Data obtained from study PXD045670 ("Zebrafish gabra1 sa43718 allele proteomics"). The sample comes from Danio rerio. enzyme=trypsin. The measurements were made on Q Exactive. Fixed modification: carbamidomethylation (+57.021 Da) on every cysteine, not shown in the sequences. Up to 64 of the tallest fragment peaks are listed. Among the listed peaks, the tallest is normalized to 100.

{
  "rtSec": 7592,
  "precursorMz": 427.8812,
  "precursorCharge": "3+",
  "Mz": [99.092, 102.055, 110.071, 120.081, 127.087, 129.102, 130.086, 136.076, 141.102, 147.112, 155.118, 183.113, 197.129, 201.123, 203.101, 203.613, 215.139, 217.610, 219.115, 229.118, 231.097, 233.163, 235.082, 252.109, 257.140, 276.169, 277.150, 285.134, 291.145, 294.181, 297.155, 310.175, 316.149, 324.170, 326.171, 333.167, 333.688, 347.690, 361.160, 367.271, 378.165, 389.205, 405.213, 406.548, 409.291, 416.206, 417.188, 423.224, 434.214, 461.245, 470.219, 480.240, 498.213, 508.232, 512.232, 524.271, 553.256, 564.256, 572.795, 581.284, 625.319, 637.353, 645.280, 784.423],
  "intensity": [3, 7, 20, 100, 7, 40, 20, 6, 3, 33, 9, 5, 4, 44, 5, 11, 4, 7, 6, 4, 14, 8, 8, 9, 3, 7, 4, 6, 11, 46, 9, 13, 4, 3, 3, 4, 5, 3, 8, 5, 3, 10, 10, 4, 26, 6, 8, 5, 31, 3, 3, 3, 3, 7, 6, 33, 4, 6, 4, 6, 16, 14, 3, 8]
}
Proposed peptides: {"M(ox)VNHFITEFK": 0.99}
Calculated mass: 1280.6223 Da | Precursor error: -0.4 ppm | Matched intensity: 65% | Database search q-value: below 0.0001 | Stretches of unproven order: M1-N3
Peaks accounted for: y1 +K (147.112), y2 +F (294.181), y3 +E (423.224), y4 +T (524.271), y5 +I (637.353), y6 +F (784.423), y7²⁺ +H (461.245), b4 (498.213), b5 +F (645.280), y1-H2O (129.102), y1-NH3 (130.086), y2-H2O (276.169), y3-H2O (405.213), y5-H2O²⁺ (310.175), b2-CH4SO (183.113), b3-CH4SO (297.155), b4-CH4SO (434.214), b5-CH4SO (581.284), a2 (219.115), a4 (470.219), p-CH4SO³⁺ (406.548), internal IT-H2O (197.129), internal TE-CO (203.101), internal IT (215.139), internal TE (231.097), internal NH (252.109), internal HF-CO (257.140), internal HF (285.134), internal TEF (378.165), immonium E (102.055), immonium H (110.071), immonium F (120.081)